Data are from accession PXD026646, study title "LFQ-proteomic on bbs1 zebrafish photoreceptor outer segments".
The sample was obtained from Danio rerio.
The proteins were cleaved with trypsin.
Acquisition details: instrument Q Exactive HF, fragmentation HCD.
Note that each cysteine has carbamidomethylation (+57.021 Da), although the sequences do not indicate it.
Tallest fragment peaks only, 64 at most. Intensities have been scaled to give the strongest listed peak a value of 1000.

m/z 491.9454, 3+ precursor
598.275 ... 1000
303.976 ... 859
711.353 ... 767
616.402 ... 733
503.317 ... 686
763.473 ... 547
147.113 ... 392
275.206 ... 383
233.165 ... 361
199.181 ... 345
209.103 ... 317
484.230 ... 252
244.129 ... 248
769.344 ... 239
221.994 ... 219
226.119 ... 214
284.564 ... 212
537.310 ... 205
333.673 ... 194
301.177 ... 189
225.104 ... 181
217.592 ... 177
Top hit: AHGFANLFILDKK
Est. probability: 0.99
Modified residues: none
Elemental formula: C70H108N18O17
Theoretical neutral mass: 1472.8140 Da
Error: +0.3 ppm
Explained intensity: 61%
Neutral mass: 1472.814 Da
Order not fixed by the main ion series: A1-H2, G3-A5, L10-D11
Peak assignments:
598.275: b6
711.353: b7
616.402: y5
503.317: y4
763.473: y6
147.113: y1
275.206: y2
209.103: b2
484.230: b5
244.129: int. DK